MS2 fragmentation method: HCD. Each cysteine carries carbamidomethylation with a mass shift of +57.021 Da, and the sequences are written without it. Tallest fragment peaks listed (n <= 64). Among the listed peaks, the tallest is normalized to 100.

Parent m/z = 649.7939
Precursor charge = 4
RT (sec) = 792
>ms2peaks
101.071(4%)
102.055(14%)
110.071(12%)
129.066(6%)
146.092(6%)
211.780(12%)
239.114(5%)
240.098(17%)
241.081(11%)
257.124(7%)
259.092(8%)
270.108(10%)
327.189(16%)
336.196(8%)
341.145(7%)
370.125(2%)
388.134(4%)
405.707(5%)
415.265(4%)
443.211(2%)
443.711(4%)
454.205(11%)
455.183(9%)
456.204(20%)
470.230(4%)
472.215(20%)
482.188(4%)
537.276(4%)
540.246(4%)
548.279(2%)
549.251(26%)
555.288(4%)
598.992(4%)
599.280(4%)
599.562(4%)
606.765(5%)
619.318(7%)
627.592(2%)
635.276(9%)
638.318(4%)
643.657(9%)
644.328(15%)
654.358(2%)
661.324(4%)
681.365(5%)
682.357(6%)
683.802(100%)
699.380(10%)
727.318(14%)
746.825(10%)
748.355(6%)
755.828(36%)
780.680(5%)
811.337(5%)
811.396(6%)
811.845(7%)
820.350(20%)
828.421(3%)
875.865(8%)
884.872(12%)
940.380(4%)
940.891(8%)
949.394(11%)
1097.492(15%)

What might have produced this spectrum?
(+42.01)-EGSRKVEEEGSPGDPDHEASTQGR - 98%

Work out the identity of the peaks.
101.071 = immonium Q | 102.055 = immonium E | 110.071 = immonium H | 241.081 = internal EE-H2O | 259.092 = internal EE | 270.108 = internal PGD | 370.125 = internal EEE-H2O | 388.134 = internal EEE | 405.707 = b7-H2O++ | 443.211 = y8++ | 454.205 = b4-H2O | 455.183 = b4-NH3 | 456.204 = y13+++ | 470.230 = b8-H2O++ | 472.215 = b4 | 482.188 = internal PGDPD | 540.246 = y10-H2O++ | 548.279 = y5 | 549.251 = y10++ | 606.765 = y11++ | 619.318 = y6 | 635.276 = y12++ | 681.365 = b6-H2O | 682.357 = b6-NH3 | 683.802 = y13++ | 699.380 = b6 | 727.318 = y14++ | 746.825 = y15-H2O++ | 748.355 = y7 | 755.828 = y15++ | 811.337 = y16-H2O++ | 811.396 = b7-NH3 | 811.845 = y16-NH3++ | 820.350 = y16++ | 828.421 = b7 | 875.865 = y17-H2O++ | 884.872 = y17++ | 940.380 = y18-H2O++ | 949.394 = y18++ | 1097.492 = y10

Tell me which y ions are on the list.
y5, y6, y7, y8, y10, y11, y12, y13, y14, y15, y16, y17 and y18.